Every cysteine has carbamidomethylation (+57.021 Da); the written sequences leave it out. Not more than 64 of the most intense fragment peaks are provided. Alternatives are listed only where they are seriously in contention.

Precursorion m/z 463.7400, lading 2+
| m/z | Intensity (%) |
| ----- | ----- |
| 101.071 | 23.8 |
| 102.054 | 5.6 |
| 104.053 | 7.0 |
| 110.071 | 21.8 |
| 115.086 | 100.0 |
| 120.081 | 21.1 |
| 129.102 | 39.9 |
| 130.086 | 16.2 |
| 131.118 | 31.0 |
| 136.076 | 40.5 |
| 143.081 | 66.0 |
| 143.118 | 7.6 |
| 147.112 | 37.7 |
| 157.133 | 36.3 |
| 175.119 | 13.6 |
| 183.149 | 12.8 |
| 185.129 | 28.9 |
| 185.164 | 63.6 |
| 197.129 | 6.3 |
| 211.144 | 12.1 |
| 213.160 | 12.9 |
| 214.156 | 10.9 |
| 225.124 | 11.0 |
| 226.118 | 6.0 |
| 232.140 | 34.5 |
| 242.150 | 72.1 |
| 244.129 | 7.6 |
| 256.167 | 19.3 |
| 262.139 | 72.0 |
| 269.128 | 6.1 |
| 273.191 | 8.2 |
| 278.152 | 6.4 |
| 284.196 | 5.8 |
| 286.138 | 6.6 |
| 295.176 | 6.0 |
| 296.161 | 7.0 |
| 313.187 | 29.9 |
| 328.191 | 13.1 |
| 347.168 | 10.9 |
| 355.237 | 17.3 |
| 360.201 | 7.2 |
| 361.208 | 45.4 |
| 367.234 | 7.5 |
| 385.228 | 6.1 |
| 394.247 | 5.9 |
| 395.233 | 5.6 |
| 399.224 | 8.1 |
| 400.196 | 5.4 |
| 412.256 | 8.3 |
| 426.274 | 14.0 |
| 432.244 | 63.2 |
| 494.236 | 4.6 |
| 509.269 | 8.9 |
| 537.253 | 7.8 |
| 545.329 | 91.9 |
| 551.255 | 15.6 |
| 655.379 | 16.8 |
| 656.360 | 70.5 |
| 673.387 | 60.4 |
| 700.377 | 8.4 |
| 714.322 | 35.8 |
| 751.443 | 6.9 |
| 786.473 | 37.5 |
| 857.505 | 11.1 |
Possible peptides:
- IVYGFN[Deamidated]GR	fairly confident
Chemical formula: C43H63N11O12; Theoretical neutral mass: 925.4658 Da; Mass error: -0.3 ppm; Cleavages seen: 6 of 7; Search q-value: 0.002; Protein match: Urease subunit beta (ureB, Q1LPT0); Position in protein: 89-96
Annotated peaks:
120.081,imm. F
136.076,imm. Y
175.119,y1
185.164,a2
213.160,b2
232.140,y2
347.168,y3
494.236,y4
551.255,y5
714.322,y6

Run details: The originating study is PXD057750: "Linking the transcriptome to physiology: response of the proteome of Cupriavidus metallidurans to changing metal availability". Organism of origin: Cupriavidus metallidurans CH34. The sample: medium: Tris-buffered mineral salt medium with sodium gluconate. Digestion: trypsin. Mass spectrometer Orbitrap Exploris 480, fragmentation HCD.